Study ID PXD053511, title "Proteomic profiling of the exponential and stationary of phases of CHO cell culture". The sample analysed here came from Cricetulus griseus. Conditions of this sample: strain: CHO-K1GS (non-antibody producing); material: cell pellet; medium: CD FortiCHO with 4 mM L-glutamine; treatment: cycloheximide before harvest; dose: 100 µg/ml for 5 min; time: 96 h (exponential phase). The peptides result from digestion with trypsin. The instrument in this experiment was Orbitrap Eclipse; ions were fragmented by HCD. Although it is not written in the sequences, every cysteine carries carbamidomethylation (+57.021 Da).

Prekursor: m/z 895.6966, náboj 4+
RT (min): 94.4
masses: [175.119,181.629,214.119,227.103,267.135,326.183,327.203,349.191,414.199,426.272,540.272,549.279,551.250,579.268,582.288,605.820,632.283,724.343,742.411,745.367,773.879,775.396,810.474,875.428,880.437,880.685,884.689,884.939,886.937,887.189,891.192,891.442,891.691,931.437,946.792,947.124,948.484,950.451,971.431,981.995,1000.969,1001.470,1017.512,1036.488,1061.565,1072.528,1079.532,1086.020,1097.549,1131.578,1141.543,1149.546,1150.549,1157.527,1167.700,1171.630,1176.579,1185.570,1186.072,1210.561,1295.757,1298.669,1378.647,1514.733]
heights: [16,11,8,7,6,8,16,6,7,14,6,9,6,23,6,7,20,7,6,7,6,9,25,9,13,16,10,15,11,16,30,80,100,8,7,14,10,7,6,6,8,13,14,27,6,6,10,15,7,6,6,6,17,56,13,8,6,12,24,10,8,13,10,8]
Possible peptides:
1. QSKPVTTPEEIAQVATISANGDKDIGNIISDAMK + a calcium ion in place of two protons (+37.947 Da) (site open)	40%
2. other	60%
Annotation: 326.183 b3-H2O, 349.191 y3, 426.272 int KPVT, 540.272 b10-H2O²⁺, 549.279 b10²⁺, 551.250 y5, 605.820 b11²⁺, 724.343 y21³⁺, 742.411 b7, 891.192 parent-H2O⁴⁺, 891.442 parent-NH3⁴⁺, 891.691 parent-NH3⁴⁺ M+1, 946.792 y27³⁺, 947.124 y27³⁺ M+1, 948.484 y9, 950.451 y18²⁺, 1000.969 y19²⁺, 1001.470 y19²⁺ M+1, 1036.488 y20²⁺, 1061.565 y10, 1079.532 y31³⁺, 1086.020 y21²⁺, 1097.549 b10, 1141.543 y22-NH3²⁺, 1185.570 y23²⁺, 1186.072 y23²⁺ M+1